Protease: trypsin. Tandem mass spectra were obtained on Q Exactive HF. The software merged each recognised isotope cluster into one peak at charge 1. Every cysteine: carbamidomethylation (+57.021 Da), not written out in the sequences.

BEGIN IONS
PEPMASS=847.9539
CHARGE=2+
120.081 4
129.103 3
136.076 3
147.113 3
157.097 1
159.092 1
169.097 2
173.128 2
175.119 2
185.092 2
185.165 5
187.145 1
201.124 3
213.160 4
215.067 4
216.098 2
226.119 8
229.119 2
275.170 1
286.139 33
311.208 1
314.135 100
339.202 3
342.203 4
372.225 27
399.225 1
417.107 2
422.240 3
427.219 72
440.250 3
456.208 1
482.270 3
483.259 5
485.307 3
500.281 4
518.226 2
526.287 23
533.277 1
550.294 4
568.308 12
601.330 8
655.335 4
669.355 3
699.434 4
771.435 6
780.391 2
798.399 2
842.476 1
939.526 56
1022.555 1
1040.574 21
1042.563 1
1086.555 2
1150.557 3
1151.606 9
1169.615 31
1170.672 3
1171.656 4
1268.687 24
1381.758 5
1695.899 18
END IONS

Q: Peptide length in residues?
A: It has 16 residues.

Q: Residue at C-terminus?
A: The residue is lysine (K).

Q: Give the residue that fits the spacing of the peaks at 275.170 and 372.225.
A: Observed difference: 97.055. Matching residue: proline (P). Residue mass: 97.053.

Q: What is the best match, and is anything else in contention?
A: [Acetyl]-GDVLVETPAGLTQPQK
ID confidence: confident
Also possible: nothing close

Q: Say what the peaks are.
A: 129.10 [y1-H2O+], 147.11 [y1+], 169.10 [int. PA], 185.17 [int. VL-CO], 201.12 [int. VE-CO], 213.16 [int. VL], 215.07 [b2+], 226.12 [int. QP], 229.12 [int. VE], 275.17 [y2+], 286.14 [a3+], 314.14 [b3+], 339.20 [int. PAGL], 342.20 [int. LVE], 372.23 [y3+], 399.23 [a4+], 427.22 [b4+], 440.25 [int. LTQP], 482.27 [y4-H2O+], 483.26 [y4-NH3+], 500.28 [y4+], 526.29 [b5+], 568.31 [int. PAGLTQ], 601.33 [y5+], 655.34 [b6+], 771.44 [y7+], 842.48 [y8+], 939.53 [y9+], 1022.56 [y10-H2O+], 1040.57 [y10+], 1151.61 [y11-H2O+], 1169.62 [y11+], 1268.69 [y12+], 1381.76 [y13+]

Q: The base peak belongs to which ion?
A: The ion at m/z 314.135 is b3+, corresponding to the first 3 residues (GDV), charge 1+.

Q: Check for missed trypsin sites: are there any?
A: No, none.

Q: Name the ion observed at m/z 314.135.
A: The signal at m/z 314.135 corresponds to b3+, namely the first 3 residues (GDV), charge 1+.

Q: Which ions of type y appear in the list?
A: y1, y2, y3, y4, y5, y7, y8, y9, y10, y11, y12 and y13.